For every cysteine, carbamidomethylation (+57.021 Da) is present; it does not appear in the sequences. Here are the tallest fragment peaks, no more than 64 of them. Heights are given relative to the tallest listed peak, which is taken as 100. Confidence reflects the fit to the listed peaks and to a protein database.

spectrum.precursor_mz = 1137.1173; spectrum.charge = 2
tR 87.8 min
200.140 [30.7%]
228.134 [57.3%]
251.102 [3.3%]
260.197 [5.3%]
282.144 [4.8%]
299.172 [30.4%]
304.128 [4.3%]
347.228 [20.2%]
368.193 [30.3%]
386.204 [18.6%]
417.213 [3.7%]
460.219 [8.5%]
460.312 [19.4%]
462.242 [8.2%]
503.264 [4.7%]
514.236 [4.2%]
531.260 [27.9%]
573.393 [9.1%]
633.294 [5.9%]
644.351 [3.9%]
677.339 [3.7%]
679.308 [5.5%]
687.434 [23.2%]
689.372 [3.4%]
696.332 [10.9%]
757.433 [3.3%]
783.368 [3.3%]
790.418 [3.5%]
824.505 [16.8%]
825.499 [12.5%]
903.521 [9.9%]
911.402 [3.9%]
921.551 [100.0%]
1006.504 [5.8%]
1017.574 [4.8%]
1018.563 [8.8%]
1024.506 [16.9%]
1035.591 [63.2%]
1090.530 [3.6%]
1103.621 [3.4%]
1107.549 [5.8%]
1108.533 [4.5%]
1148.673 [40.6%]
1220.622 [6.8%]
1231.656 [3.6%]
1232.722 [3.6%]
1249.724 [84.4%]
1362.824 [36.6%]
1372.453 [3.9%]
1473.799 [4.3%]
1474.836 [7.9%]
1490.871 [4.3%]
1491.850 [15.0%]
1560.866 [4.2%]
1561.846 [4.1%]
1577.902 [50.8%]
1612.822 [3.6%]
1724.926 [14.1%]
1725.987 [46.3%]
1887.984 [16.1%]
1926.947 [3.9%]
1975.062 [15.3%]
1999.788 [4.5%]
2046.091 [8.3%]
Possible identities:
* NLASYFSQLTINPHNILSLK | secure
Theoretical neutral mass: 2272.2216 Da
Precursor mass error: -0.7 ppm
Cleavages seen: 16 of 19
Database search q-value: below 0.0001
Organism: Sordaria macrospora
Measured neutral mass: 2272.220 Da
Residues whose order the peaks leave open: N1-L2, Y5-F6, L19-K20
Peak assignments:
260.197,y2+ +LK
347.228,y3+ +S
460.312,y4+ +L
573.393,y5+ +I
687.434,y6+ +N
824.505,y7+ +H
921.551,y8+ +P
1035.591,y9+ +N
1148.673,y10+ +I
1249.724,y11+ +T
1362.824,y12+ +L
1490.871,y13+ +Q
1577.902,y14+ +S
1975.062,y17+ +SYF
2046.091,y18+ +A
228.134,b2+ +NL
299.172,b3+ +A
386.204,b4+ +S
696.332,b6+ +YF
783.368,b7+ +S
1024.506,b9+ +QL
1017.574,y9-H2O+
1018.563,y9-NH3+
1560.866,y14-NH3+
282.144,b3-NH3+
368.193,b4-H2O+
531.260,b5-H2O+
679.308,b6-NH3+
1006.504,b9-H2O+
1107.549,b10-H2O+
1108.533,b10-NH3+
1220.622,b11-H2O+
200.140,a2+
251.102,internal SY
462.242,internal INPH

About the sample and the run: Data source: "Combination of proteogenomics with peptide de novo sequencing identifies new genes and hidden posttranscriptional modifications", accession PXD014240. The analysed material came from Sordaria macrospora. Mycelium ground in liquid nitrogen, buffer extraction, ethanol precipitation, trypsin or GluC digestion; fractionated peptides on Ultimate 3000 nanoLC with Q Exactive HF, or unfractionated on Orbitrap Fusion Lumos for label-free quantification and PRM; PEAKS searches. Conditions of this sample: strain: R19027 (wild type); genotype: wild type; genome: PRJNA391581; material: mycelium; time: 7 days; medium: BMM liquid medium; method: trypsin digestion, pH 8. Digestion enzyme: trypsin.